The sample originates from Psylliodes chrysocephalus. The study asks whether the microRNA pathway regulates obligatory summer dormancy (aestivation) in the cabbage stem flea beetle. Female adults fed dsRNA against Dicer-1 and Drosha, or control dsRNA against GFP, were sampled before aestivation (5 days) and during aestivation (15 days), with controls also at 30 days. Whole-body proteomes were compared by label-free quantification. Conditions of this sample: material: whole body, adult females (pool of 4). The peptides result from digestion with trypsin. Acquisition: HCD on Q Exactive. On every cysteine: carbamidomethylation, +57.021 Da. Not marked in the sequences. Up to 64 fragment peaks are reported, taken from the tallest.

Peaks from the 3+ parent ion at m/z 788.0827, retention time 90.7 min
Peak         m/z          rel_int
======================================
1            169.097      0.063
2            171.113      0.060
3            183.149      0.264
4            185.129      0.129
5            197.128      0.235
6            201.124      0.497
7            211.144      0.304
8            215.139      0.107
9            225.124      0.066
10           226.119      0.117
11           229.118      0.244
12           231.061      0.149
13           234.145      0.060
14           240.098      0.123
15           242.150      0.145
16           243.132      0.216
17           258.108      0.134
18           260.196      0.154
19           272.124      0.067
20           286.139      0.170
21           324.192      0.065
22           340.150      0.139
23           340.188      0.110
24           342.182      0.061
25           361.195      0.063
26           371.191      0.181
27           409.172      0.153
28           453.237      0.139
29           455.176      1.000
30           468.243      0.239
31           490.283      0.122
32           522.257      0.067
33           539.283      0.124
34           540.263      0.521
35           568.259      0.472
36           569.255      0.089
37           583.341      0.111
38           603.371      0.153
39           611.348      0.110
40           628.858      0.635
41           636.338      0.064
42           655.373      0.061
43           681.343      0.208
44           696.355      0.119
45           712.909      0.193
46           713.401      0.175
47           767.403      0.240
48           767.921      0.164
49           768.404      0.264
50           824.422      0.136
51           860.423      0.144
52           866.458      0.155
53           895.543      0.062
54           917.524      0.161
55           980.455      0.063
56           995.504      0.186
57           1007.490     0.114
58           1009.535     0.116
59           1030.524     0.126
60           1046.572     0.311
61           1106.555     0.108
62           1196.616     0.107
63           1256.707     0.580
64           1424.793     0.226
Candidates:
* [-17.0265]-QIDDILEQPAPLEQSVLTEIK, 0.99
Mods: cyclisation to pyroglutamate on the N-terminus
Chemical formula: C105H172N24O37
Theoretical neutral mass: 2361.2315 Da
Backbone bonds with an ion: 12 of 20
Taxon: Psylliodes chrysocephalus
Observed mass: 2361.226 Da
Order taken from the database: Q1-I2, E7-Q8, P9-A10, P11-L12, Q14-V16, T18-E19, I20-K21
What each peak is:
int(PA)	169.097
int(PL-CO)	183.149
a2	197.128
int(ID-CO)	201.124
int(PL)	211.144
int(LT)	215.139
b2	225.124
int(QP)	226.119
int(ID)	229.118
int(DD)	231.061
int(EQ-H2O)	240.098
int(LE)	243.132
int(EQ)	258.108
y2	260.196
b3	340.150
int(PLE)	340.188
int(LEQ)	371.191
b4	455.176
int(LEQP)	468.243
y4	490.283
a5	540.263
b5	568.259
y5	603.371
y11²⁺	628.858
int(PAPLEQ)	636.338
y12-H2O²⁺	655.373
b6	681.343
y13²⁺	712.909
y14-H2O²⁺	767.921
y8	917.524
y9	1046.572
y11	1256.707
y13	1424.793